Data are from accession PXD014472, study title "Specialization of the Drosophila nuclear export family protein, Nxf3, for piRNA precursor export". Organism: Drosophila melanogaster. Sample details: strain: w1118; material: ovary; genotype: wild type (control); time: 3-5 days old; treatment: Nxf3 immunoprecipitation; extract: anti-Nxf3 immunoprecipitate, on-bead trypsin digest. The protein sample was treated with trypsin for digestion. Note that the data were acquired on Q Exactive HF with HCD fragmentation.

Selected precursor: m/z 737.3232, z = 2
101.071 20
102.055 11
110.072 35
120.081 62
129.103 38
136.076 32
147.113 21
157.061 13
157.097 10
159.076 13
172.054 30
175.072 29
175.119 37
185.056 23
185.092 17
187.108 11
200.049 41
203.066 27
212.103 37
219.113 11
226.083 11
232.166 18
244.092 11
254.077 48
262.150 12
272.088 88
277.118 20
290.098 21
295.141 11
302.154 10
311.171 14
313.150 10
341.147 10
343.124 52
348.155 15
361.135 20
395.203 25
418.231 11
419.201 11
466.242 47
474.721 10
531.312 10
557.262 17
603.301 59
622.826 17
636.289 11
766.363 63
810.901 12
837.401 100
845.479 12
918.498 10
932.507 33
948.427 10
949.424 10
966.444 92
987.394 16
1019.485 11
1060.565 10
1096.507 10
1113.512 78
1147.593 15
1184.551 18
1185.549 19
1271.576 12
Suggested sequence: DSSAFEAYHAGYR [very high, 99%]
Elemental formula: C65H88N18O22; Calculated monoisotopic mass: 1472.6321 Da; Precursor error: -0.1 ppm; Share of listed intensity explained: 66%; Source protein: Ribosomal RNA-processing protein 8 (CG7137, Q7K2B0); Protein positions: 177-189; Order taken from the database: D1-S2, G11-Y12
Interpreted peaks: 837.401 -> y7, 966.444 -> y8, 272.088 -> b3-H2O, 1113.512 -> y9, 766.363 -> y6, 120.081 -> immonium F, 603.301 -> y5, 343.124 -> b4-H2O, 466.242 -> y4, 175.119 -> y1, 110.072 -> immonium H, 136.076 -> immonium Y, 175.072 -> a2, 203.066 -> b2, 395.203 -> y3, 185.056 -> b2-H2O, 290.098 -> b3, 361.135 -> b4, 277.118 -> FE internal, 1185.549 -> y10 M+1, 1184.551 -> y10, 557.262 -> y9²⁺, 348.155 -> AFE internal, 159.076 -> SA internal, 1271.576 -> y11, 102.055 -> immonium E, 219.113 -> AF internal, 636.289 -> y11²⁺, 419.201 -> y7²⁺, 474.721 -> y8-H2O²⁺, 949.424 -> y8-NH3, 948.427 -> y8-H2O